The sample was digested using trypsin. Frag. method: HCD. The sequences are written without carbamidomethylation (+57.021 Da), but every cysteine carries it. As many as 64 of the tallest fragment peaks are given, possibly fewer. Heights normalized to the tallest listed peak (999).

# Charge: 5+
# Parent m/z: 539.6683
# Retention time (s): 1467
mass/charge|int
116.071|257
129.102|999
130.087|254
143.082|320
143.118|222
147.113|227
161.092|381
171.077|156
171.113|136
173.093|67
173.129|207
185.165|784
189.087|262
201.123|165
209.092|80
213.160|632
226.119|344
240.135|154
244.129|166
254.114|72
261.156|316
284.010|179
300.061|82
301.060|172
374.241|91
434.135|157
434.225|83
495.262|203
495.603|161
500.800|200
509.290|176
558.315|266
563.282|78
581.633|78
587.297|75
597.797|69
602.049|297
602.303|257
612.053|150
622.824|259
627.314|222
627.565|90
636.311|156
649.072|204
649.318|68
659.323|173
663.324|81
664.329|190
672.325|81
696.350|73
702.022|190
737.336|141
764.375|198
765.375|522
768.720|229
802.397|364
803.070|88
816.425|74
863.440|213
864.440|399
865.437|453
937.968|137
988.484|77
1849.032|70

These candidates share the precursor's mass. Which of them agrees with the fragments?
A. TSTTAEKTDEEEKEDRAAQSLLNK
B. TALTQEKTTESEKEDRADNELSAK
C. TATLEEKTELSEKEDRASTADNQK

It is A, TSTTAEKTDEEEKEDRAAQSLLNK. Matches (b and y ions) = 13 for A, 2 for B and 3 for C.

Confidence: firm, 99%
Identified fragments: 129.102 [y1-H2O], 130.087 [y1-NH3], 147.113 [y1], 161.092 [a2], 171.077 [b2-H2O], 189.087 [b2], 244.129 [y2-NH3], 261.156 [y2], 374.241 [y3], 500.800 [y9(2+)], 558.315 [y10(2+)], 587.297 [y15(3+)], 659.323 [y17(3+)], 702.022 [y18(3+)], 768.720 [y20(3+)], 802.397 [y21(3+)], 937.968 [y16(2+)], 988.484 [y17(2+)]